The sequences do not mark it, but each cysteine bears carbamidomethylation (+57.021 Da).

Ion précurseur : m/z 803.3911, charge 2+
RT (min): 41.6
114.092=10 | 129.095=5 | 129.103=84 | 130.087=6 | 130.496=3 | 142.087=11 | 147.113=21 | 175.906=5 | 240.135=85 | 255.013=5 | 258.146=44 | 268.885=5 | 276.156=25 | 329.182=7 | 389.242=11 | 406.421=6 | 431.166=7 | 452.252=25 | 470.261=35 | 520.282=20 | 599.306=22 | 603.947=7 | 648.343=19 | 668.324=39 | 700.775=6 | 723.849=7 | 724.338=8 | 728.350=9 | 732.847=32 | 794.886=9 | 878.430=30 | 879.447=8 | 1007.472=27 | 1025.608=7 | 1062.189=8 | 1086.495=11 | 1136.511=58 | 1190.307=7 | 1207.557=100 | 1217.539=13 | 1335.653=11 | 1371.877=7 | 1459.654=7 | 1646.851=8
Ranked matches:
* [+42.0106]-VEKAEETEQMIEK, 99%
Formula: C67H112N16O27S; Mass error: +4.5 ppm; Share of listed intensity explained: 80%; Cleavages seen: 11 of 12; Source protein: Synaptic vesicle membrane protein VAT-1 homolog-like (VAT1L, Q9HCJ6); Location: 6-18; Organism: Homo sapiens; Observed mass: 1604.768 Da; Order taken from the database: T7-E8
Assignments: 114.092 a1, 129.103 y1-H2O, 130.087 y1-NH3, 142.087 b1, 147.113 y1, 258.146 y2-H2O, 276.156 y2, 329.182 internal EKA, 389.242 y3, 452.252 b4-H2O, 470.261 b4, 520.282 y4, 599.306 b5, 648.343 y5, 668.324 y11 2+, 723.849 y12-H2O 2+, 724.338 y12-NH3 2+, 728.350 b6, 732.847 y12 2+, 794.886 parent-NH3 2+, 878.430 y7, 1007.472 y8, 1086.495 b9, 1136.511 y9, 1207.557 y10, 1217.539 b10, 1335.653 y11, 1459.654 b12

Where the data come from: The analysed material came from Homo sapiens. Dissociation method: HCD.